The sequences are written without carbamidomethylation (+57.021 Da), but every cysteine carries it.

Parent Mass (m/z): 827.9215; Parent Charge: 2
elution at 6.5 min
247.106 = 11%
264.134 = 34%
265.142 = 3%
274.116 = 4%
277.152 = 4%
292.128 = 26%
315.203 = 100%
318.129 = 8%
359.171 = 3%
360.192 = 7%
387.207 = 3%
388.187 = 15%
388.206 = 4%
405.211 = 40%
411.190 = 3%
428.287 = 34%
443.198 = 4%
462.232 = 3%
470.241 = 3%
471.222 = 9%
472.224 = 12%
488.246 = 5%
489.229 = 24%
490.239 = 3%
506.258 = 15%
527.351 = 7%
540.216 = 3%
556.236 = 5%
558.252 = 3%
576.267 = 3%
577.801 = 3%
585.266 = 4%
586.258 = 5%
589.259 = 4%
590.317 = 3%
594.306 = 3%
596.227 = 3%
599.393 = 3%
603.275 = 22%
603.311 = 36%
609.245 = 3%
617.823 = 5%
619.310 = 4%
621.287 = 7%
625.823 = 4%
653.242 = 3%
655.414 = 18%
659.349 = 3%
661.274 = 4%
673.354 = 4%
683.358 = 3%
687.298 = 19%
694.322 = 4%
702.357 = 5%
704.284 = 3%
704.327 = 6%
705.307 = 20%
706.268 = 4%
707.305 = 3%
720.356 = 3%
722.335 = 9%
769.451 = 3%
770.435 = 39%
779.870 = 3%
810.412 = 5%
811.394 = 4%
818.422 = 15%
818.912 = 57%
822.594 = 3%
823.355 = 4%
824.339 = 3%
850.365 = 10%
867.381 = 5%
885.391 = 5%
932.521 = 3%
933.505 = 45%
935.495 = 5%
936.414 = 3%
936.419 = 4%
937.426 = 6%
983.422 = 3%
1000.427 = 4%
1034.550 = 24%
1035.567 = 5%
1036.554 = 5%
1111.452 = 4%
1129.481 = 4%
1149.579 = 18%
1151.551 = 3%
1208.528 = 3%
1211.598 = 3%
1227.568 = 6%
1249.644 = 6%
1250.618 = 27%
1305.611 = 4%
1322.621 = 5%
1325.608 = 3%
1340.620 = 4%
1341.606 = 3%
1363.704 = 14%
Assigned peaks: {"y3": 315.203, "y4": 428.287, "y5": 527.351, "y7": 655.414, "y8": 770.435, "y9": 933.505, "y10": 1034.550, "y11": 1149.579, "y12": 1250.618, "y12^2": 625.823, "y13": 1363.704, "b2": 292.128, "b3": 405.211, "b4": 506.258, "b5": 621.287, "b6": 722.335, "b7": 885.391, "b8": 1000.427, "b11": 1227.568, "b12": 1340.620, "y13-H2O^2": 673.354, "b2-H2O": 274.116, "b3-H2O": 387.207, "b3-NH3": 388.187, "b4-H2O": 488.246, "b4-NH3": 489.229, "b5-H2O": 603.275, "b6-H2O": 704.327, "b6-NH3": 705.307, "b7-H2O": 867.381, "b10-NH3": 1111.452, "b12-H2O": 1322.621, "a2": 264.134, "parent-H2O^2": 818.912, "int YI": 277.152, "int TDT": 318.129}
ID: QYITDTYN(deam)GAVIPAK
Confidence: confident, 99%
Elemental formula: C75H115N17O25
Precursor mass error: +2.1 ppm
Share of listed intensity explained: 67%
Cleavages seen: 10 of 14
From protein: Lipoprotein (Cthe_1555, A3DFQ2)
Order not fixed by the main ion series: Q1-Y2, G9-A10, P13-K15

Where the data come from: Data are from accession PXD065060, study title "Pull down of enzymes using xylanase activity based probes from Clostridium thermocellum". The specimen is from Acetivibrio thermocellus DSM 2360. The sample: strain: DSM 2360; material: secretome; medium: MTC medium with cellobiose. The protease here was trypsin. MS/MS acquired on timsTOF HT.